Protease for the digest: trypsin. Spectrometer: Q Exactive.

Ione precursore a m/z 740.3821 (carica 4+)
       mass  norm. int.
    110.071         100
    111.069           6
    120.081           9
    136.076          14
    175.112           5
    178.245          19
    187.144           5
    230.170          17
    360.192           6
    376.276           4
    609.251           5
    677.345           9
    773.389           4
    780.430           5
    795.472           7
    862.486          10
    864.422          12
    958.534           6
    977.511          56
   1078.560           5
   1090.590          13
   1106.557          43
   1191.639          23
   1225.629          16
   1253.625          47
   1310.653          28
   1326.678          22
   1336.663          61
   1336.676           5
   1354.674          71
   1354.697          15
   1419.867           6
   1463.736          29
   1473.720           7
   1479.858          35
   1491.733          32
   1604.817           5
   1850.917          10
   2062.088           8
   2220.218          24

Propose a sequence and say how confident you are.
1. [+229.1629]-C[+57.0215]K[+229.1629]DDEFTHLYTLIVRPDNTY [99%]

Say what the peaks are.
609.251,y(5)
864.422,y(7)
1090.590,y(9)
1191.639,y(10)
1354.697,y(11)
862.486,b(3)
977.511,b(4)
1106.557,b(5)
1253.625,b(6)
1354.674,b(7)
1491.733,b(8)
1604.817,b(9)
1336.663,b(7)-H2O
1473.720,b(8)-H2O
1850.917,b(11)-H2O
1078.560,a(5)
1225.629,a(6)
1326.678,a(7)
1463.736,a(8)
110.071,immonium H
120.081,immonium F
136.076,immonium Y
230.170,whole tag